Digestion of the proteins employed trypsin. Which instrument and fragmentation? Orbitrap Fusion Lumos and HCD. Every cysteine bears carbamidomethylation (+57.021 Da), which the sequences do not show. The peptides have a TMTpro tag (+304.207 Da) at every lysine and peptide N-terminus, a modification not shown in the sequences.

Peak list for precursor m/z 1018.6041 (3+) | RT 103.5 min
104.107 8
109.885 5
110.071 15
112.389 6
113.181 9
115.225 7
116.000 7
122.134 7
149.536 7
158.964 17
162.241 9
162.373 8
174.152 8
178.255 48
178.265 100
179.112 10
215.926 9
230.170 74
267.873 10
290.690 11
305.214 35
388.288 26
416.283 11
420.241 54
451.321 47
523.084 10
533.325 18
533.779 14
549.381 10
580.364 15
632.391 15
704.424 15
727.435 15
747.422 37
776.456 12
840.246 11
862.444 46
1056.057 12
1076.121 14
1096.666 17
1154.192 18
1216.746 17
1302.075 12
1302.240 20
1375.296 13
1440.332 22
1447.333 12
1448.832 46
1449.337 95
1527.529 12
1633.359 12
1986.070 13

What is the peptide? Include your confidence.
{"DLVDDLKSELTGKFEK": 0.99}

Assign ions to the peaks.
451.321 (y1), 580.364 (y2), 290.690 (y2(2+)), 727.435 (y3), 1216.746 (y5), 1096.666 (y11(2+)), 1154.192 (y12(2+)), 420.241 (b1), 533.325 (b2), 632.391 (b3), 747.422 (b4), 862.444 (b5), 704.424 (b7(2+)), 1302.240 (b15(2+)), 305.214 (cleaved tag)

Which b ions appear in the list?
b1, b2, b3, b4, b5, b7 and b15.

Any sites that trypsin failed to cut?
missed=2; after K7 and K13.

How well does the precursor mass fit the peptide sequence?
The mass error is +3.3 ppm, as the calculated m/z is 1018.6007.